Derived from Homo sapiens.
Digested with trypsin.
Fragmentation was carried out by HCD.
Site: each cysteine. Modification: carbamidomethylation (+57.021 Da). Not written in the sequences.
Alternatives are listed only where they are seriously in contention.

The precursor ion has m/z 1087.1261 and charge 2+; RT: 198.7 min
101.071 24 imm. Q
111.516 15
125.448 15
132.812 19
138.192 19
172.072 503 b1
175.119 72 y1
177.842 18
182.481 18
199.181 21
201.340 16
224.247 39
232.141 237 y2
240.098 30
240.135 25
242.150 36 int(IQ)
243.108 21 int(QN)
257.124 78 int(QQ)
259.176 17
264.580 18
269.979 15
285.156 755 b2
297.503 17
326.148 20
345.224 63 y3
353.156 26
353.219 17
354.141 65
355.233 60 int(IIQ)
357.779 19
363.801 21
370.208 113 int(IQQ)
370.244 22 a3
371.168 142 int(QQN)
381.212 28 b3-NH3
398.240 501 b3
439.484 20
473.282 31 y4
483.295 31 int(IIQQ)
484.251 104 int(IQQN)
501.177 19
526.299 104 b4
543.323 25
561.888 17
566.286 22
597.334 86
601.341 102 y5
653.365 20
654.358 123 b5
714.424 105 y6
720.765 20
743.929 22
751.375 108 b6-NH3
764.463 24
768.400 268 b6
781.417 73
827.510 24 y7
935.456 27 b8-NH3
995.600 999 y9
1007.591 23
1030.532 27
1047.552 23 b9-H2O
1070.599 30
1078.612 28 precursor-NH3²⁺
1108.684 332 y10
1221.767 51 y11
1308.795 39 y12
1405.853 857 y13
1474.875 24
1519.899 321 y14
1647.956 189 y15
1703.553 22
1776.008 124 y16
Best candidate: [+43.0058]-QIIQQNPSLLPALLQQIGR
Chance of being right: 99%
Chemical formula: C96H165N29O28
Theoretical neutral mass: 2172.2379 Da
Precursor mass error: -0.1 ppm
Explained intensity: 88%
Protein's organism: Homo sapiens